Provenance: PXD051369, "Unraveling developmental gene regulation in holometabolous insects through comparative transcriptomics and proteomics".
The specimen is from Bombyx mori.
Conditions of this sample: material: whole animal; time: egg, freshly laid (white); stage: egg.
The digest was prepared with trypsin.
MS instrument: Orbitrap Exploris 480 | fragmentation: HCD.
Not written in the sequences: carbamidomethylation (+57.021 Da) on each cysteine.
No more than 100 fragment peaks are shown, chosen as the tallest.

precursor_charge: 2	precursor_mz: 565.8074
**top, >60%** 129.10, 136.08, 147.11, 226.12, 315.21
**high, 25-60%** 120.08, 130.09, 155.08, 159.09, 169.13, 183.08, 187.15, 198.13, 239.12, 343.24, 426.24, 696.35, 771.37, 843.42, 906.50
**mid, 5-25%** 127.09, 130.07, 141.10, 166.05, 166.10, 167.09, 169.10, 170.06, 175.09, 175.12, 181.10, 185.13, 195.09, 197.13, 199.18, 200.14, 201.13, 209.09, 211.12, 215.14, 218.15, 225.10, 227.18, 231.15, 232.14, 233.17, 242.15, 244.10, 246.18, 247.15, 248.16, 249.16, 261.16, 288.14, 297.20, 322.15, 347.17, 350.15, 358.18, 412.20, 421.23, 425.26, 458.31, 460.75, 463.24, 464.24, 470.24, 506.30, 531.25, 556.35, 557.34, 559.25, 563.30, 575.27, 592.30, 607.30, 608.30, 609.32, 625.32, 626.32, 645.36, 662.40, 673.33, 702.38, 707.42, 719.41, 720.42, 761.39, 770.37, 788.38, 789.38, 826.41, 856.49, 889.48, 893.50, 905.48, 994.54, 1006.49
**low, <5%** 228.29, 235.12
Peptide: HTWSLYPVK
How sure: 0.98
Modified residues: none; Elemental formula: C55H79N13O13; Monoisotopic mass: 1129.5920 Da; Error: +7.3 ppm; Order taken from the database: H1-T2, W3-L5
Assignments: y1 147.11, y2 246.18, y3 343.24, y4 506.30, b2 239.12, b5 625.32, b6 788.38, y1-H2O 129.10, y1-NH3 130.09, b5-H2O 607.30, b6-H2O 770.37, a2 211.12, imm Y 136.08, imm W 159.09